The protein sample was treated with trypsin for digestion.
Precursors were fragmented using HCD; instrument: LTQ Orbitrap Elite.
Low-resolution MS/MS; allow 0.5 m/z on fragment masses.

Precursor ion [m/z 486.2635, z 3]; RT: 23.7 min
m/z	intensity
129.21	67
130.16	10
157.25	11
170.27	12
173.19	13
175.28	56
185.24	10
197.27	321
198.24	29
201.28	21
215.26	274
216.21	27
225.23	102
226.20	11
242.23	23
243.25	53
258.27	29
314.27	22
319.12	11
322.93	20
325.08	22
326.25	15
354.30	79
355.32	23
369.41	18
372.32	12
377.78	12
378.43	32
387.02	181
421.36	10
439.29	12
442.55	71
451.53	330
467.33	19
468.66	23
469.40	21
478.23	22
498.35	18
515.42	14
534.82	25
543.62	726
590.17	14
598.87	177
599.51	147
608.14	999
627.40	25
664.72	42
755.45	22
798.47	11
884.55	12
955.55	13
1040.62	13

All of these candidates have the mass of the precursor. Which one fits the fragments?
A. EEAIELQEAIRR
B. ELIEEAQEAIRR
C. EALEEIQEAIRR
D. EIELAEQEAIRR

EIELAEQEAIRR (D). b and y ion matches: 7 for A, 8 for B, 8 for C and 11 for D.

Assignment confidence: near certain
Fragment assignments: y1+ at 175.28, a2+ at 215.26, b2-H2O+ at 225.23, b2+ at 243.25, y2-NH3+ at 314.27, y8+++ at 325.08, b3-H2O+ at 354.30, b3-H2O+ isotope at 355.32, y6++ at 387.02, y7++ at 451.53, y9++ at 543.62, y10-H2O++ at 598.87, y10++ at 608.14, y5-NH3+ at 627.40, y11++ at 664.72, y6-NH3+ at 755.45